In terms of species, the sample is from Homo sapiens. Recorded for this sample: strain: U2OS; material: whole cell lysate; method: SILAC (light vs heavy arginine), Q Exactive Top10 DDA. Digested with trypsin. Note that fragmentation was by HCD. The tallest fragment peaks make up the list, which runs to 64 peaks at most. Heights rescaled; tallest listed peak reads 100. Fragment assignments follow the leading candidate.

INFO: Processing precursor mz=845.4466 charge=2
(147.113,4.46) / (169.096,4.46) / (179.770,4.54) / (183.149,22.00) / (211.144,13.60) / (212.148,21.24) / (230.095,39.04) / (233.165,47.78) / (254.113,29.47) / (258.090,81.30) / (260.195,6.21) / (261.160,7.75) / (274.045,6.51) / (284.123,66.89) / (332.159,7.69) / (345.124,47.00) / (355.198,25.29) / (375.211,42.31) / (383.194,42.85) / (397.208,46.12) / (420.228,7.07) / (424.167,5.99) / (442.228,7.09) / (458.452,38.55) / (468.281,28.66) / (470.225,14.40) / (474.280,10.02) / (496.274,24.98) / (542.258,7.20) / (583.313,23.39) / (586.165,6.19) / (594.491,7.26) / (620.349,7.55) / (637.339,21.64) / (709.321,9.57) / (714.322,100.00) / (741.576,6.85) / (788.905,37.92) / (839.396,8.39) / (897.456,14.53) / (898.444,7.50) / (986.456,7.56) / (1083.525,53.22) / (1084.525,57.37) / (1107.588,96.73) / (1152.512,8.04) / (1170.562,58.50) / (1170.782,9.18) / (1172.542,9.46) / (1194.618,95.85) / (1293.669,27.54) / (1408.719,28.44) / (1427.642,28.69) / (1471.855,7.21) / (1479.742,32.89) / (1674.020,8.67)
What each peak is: 147.113 is y1; 260.195 is y2; 420.228 is y3; 620.349 is y5; 897.456 is y7; 1107.588 is y9; 1194.618 is y10; 1293.669 is y11; 1408.719 is y12; 1479.742 is y13; 788.905 is y14++; 211.144 is b2; 397.208 is b4; 496.274 is b5; 583.313 is b6; 183.149 is a2; 468.281 is a5; 284.123 is int PAD; 383.194 is int PADV; 470.225 is int PADVS
Candidate: LPADVSPINYSLC(cam)LK
Conf.: 0.99
PTMs: carbamidomethylation on C13
Precursor mass error: -1.2 ppm
Backbone bonds with an ion: 11 of 14
Species: Homo sapiens
Measured neutral mass: 1688.879 Da